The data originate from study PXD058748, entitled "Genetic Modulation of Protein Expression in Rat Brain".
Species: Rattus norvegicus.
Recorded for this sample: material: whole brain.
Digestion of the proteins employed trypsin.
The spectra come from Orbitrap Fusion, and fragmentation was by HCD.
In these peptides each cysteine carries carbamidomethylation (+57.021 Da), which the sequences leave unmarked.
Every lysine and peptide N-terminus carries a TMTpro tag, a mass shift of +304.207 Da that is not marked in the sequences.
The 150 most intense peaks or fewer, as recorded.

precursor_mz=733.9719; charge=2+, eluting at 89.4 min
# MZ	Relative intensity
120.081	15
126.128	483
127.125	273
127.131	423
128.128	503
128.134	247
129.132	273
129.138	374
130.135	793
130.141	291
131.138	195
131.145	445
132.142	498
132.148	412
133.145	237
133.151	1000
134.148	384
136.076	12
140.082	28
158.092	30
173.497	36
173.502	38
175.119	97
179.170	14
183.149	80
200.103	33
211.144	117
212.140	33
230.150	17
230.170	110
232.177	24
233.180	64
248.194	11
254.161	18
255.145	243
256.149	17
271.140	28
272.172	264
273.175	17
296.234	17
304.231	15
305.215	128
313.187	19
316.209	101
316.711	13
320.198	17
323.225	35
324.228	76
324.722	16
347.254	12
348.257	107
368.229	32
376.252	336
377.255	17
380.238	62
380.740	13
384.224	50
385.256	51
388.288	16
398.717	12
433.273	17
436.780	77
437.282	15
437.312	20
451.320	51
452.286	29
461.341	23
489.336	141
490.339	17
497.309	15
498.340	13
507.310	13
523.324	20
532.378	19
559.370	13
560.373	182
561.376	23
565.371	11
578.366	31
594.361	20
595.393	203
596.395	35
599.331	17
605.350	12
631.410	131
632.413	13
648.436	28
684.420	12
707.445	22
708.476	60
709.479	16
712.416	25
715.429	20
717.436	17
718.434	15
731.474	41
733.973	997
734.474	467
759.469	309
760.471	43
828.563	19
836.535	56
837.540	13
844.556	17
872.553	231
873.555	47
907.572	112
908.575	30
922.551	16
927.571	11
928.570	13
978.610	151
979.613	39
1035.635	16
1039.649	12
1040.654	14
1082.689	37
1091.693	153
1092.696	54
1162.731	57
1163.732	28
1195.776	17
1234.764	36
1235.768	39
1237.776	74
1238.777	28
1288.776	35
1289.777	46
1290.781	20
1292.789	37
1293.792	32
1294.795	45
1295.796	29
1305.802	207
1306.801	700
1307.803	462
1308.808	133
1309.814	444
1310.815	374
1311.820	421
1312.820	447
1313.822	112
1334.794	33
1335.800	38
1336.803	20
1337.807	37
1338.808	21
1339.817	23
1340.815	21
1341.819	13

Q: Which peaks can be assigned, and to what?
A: 175.12 y1+; 272.17 y2+; 385.26 y3+; 498.34 y4+; 595.39 y5+; 708.48 y6+; 836.54 y7+; 907.57 y8+; 978.61 y9+; 1091.69 y10+; 376.25 b1+; 489.34 b2+; 560.37 b3+; 631.41 b4+; 759.47 b5+; 872.55 b6+; 1082.69 b8+; 1195.78 b9+; 158.09 y1-NH3+; 254.16 y2-H2O+; 255.15 y2-NH3+; 368.23 y3-NH3+; 578.37 y5-NH3+; 348.26 a1+; 461.34 a2+; 532.38 a3+; 731.47 a5+; 844.56 a6+; 733.97 precursor++; 271.14 int. AAQ; 313.19 int. AQL; 324.23 int. LPL; 384.22 int. LAAQ; 437.31 int. LPLI; 452.29 int. QLPL; 305.22 tag ion; 126.13 reporter; 127.13 reporter; 127.13 reporter; 128.13 reporter; 128.13 reporter; 129.13 reporter; 129.14 reporter; 130.14 reporter; 130.14 reporter; 131.14 reporter; 131.15 reporter; 132.14 reporter; 132.15 reporter; 133.15 reporter; 133.15 reporter; 134.15 reporter; 256.15 y2-NH3+ M+1; 273.18 y2+ M+1; 377.26 b1+ M+1; 490.34 b2+ M+1; 561.38 b3+ M+1; 596.40 y5+ M+1; 632.41 b4+ M+1; 709.48 y6+ M+1; 734.47 precursor++ M+1; 760.47 b5+ M+1; 837.54 y7+ M+1; 873.56 b6+ M+1; 908.58 y8+ M+1; 979.61 y9+ M+1; 1092.70 y10+ M+1

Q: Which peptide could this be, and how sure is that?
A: ALAAQLPLIPR, probability 0.99

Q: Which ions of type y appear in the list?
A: y1, y2, y3, y4, y5, y6, y7, y8, y9 and y10.